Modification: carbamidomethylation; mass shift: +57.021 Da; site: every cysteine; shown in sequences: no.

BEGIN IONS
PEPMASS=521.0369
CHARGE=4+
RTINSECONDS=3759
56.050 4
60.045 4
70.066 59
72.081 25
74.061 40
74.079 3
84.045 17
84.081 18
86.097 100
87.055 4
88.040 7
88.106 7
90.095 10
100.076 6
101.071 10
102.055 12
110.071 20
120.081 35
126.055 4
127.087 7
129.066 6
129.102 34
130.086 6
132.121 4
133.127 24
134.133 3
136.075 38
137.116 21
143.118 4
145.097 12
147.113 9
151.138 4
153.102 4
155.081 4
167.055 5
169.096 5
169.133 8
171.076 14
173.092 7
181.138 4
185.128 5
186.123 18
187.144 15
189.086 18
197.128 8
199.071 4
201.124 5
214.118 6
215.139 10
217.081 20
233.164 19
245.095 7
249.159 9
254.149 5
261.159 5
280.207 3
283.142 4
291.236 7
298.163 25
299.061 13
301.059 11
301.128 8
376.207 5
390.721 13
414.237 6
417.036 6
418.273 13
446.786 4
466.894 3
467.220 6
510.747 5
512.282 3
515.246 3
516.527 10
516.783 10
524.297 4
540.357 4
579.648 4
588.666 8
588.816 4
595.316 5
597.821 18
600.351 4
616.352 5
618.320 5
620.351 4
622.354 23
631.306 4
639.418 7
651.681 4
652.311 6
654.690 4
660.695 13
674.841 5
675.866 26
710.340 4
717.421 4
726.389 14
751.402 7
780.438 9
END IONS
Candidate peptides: {"TDTSDKKLQLIKDYREK": "98%"}
Formula: C90H153N25O31
Explained intensity: 40%
Bonds covered: 8 of 16
Organism: Homo sapiens
Ion assignments: imm(S) (60.045) | y1++ (74.061) | imm(E-H2O) (84.045) | imm(K-NH3) (84.081) | imm(L/I) (86.097) | imm(D) (88.040) | imm(Q) (101.071) | imm(E) (102.055) | y1-H2O (129.102) | y1-NH3 (130.086) | imm(Y) (136.075) | y1 (147.113) | a2 (189.086) | b2-H2O (199.071) | b2 (217.081) | y4++ (298.163) | precursor-H2O++++ (516.527) | precursor-NH3++++ (516.783) | y8-NH3++ (524.297) | y14+++ (588.666) | y4 (595.316) | b11++ (622.354) | y16+++ (660.695) | y5 (710.340) | y11++ (717.421)

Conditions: The sample was prepared from Homo sapiens. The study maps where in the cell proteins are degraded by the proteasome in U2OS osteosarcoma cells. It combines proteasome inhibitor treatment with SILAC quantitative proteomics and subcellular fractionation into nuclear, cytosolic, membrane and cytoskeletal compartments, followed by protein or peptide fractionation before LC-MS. Recorded for this sample: strain: U2OS; material: cells; method: SILAC labelling, Q Exactive. Digestion of the proteins employed trypsin. MS/MS fragmentation: HCD.